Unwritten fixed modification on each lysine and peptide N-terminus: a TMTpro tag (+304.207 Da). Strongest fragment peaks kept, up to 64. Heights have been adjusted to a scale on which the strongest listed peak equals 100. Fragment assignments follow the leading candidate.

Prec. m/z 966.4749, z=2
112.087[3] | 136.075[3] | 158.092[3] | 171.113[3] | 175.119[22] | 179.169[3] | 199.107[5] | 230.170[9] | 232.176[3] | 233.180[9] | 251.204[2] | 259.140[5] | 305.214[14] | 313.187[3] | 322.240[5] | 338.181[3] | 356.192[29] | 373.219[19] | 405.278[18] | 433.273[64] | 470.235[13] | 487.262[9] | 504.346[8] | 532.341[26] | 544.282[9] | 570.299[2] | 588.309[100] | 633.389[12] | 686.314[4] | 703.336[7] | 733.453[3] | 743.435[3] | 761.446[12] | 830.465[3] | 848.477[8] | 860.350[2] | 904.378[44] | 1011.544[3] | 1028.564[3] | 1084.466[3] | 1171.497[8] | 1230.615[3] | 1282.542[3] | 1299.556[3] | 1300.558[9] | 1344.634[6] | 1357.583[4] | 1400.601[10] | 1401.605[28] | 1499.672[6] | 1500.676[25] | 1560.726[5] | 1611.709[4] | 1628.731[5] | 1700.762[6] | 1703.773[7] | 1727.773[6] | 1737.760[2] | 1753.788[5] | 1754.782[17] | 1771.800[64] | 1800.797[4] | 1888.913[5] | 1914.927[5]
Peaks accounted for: {"y1 +R": 175.12, "y3 +PT": 373.22, "y4 +N": 487.26, "y5 +T": 588.31, "y6 +D": 703.34, "y8 +YW(+31.99)": 1084.47, "y9 +S": 1171.50, "y10 +Q": 1299.56, "y11 +T": 1400.60, "y12 +V": 1499.67, "b1 +Q": 433.27, "b2 +V": 532.34, "b3 +T": 633.39, "b4 +Q": 761.45, "b5 +S": 848.48, "b6 +Y": 1011.54, "b8 +W(+31.99)D": 1344.63, "y1-NH3": 158.09, "y2-NH3": 259.14, "y3-NH3": 356.19, "y4-NH3": 470.24, "y5-H2O": 570.30, "y6-NH3": 686.31, "y7-NH3": 904.38, "y10-NH3": 1282.54, "b4-H2O": 743.44, "b5-H2O": 830.47, "a1": 405.28, "a2": 504.35, "a4": 733.45, "int. PT-CO": 171.11, "int. PT": 199.11, "immonium R-NH3": 112.09, "immonium Y": 136.08, "cleaved tag": 305.21}
Best candidate: QVTQSYW(+31.99)DTNPTR
Est. probability: 90%
Mods: dioxidation on W7 | Formula: C77[13C]7H127N21[15N]2O29 | Theoretical neutral mass: 1930.9346 Da | Error: +0.4 ppm | Bonds covered: 11 of 12 | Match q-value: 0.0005 | From protein: Thrombospondin-1 (Thbs1, P35441) | Protein's organism: Mus musculus | Measured neutral mass: 1930.935 Da

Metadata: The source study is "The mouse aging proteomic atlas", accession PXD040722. The material is from Mus musculus. Sample details: strain: C57BL/6J; genotype: wild type; mixed in run: ages 6, 15, 24 and 30 months. The protein sample was treated with trypsin for digestion. Note that the instrument was Orbitrap Fusion Lumos.